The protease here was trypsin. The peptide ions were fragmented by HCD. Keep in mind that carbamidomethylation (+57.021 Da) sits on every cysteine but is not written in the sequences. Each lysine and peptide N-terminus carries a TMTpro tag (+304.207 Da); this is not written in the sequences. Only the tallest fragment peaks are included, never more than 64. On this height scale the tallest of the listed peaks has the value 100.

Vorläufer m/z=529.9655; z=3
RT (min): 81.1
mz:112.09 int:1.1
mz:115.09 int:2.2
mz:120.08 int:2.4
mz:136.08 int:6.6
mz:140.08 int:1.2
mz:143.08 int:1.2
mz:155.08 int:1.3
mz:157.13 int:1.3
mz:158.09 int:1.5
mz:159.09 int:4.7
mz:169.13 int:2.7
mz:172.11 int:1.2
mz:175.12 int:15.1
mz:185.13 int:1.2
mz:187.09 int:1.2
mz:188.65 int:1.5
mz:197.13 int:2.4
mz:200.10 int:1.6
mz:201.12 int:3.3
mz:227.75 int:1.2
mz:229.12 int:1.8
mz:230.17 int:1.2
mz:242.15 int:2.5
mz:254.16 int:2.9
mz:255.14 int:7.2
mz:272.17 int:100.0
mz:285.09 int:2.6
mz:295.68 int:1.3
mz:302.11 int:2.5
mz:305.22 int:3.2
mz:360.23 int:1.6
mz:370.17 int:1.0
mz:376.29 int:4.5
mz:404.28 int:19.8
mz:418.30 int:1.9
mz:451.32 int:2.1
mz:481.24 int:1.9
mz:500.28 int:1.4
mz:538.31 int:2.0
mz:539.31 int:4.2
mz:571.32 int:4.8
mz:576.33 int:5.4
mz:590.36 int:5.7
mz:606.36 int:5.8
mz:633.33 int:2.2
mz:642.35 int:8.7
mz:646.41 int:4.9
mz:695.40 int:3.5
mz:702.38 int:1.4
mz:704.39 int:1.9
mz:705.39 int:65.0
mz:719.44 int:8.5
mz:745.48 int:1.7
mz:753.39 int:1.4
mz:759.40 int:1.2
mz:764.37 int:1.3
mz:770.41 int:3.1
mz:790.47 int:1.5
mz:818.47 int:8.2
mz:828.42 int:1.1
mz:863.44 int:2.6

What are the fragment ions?
- y2, 272.17
- b3, 705.39
- b1, 404.28
- y1, 175.12
- y6, 642.35
- b4, 818.47
- y2-NH3, 255.14
- b2, 590.36
- y5, 571.32
- imm. W, 159.09
- a1, 376.29
- internal-DL-CO, 201.12
- intact tag, 305.22
- y7, 770.41
- y2-H2O, 254.16
- internal-LQ, 242.15
- internal-WD, 302.11
- internal-AA-CO, 115.09
- internal-DL, 229.12
- internal-QA, 200.10
- y1-NH3, 158.09
- a4, 790.47
- y4, 500.28
- y7-NH3, 753.39
- internal-AL-CO, 157.13
- internal-AL, 185.13
- internal-QA-CO, 172.11
- internal-AA, 143.08
- imm. R-NH3, 112.09
- y3-NH3, 370.17

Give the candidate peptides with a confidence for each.
1) VWDLQAALDPR 99%

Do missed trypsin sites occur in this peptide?
No.

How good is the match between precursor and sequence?
We calculate m/z 529.9653, so the error is +0.3 ppm.